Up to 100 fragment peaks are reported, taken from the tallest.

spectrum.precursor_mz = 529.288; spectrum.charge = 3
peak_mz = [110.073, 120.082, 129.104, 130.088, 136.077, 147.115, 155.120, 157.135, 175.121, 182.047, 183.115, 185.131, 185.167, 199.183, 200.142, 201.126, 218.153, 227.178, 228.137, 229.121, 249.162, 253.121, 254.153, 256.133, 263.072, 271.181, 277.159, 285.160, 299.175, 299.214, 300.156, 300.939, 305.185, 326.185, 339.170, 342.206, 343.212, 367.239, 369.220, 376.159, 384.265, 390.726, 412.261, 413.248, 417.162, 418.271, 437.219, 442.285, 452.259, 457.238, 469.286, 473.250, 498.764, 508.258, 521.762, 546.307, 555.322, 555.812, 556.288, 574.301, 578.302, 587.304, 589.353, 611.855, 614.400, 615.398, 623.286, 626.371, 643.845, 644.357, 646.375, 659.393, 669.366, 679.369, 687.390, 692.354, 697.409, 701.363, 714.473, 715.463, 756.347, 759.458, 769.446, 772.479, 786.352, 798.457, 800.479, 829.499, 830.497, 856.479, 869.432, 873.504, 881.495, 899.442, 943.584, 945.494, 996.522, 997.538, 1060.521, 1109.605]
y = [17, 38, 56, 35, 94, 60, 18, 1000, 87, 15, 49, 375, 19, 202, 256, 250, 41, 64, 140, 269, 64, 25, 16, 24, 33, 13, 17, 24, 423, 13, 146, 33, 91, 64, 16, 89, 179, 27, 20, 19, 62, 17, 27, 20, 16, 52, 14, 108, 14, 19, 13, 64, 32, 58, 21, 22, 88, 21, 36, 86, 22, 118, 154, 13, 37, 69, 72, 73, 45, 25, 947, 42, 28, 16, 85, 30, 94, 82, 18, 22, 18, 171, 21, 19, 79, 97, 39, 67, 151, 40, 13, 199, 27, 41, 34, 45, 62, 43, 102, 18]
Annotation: 147.12 [y1], 218.15 [y2], 305.19 [y3], 418.27 [y4], 626.37 [y6], 697.41 [y7], 798.46 [y8], 945.49 [y9], 473.25 [y9 2+], 1060.52 [y10], 587.30 [y11 2+], 643.85 [y12 2+], 701.36 [y13 2+], 185.13 [b2], 300.16 [b3], 413.25 [b4], 129.10 [y1-H2O], 130.09 [y1-NH3], 200.14 [y2-H2O], 201.13 [y2-NH3], 390.73 [y8-H2O 2+], 881.50 [y9-CH4SO], 996.52 [y10-CH4SO], 521.76 [y10-H2O 2+], 1109.61 [y11-CH4SO], 578.30 [y11-H2O 2+], 611.86 [y12-CH4SO 2+], 669.37 [y13-CH4SO 2+], 692.35 [y13-H2O 2+], 157.14 [a2], 342.21 [internal-IDL], 376.16 [internal-LDM[Oxidation]], 457.24 [internal-DLLD], 110.07 [imm. H]
Top hit: AIDLLDM[Oxidation]TAAHLSAK 99%
Modified residues: oxidation on M7 | Elemental formula: C68H116N18O23S | Matched intensity: 41% | Bonds covered: 12 of 14 | Observed mass: 1584.842 Da | Residues the ladder does not order: A1-I2, A10-H11
Looks chimeric with: RGTASTILYDAFDR, charge 3, m/z 529.28; its peaks: 175.12 [y1], 437.22 [y3], 508.26 [y4], 574.30 [b6], 623.29 [y5], 687.39 [b7], 786.35 [y6], 899.44 [y7]

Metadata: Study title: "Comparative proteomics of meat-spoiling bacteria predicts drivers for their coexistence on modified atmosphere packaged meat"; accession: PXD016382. Conditions of this sample: material: bacterial cells; medium: meat simulation medium; time: exponential growth phase. The protease used was trypsin. Fragmentation was carried out by HCD, with Q Exactive HF-X as the instrument.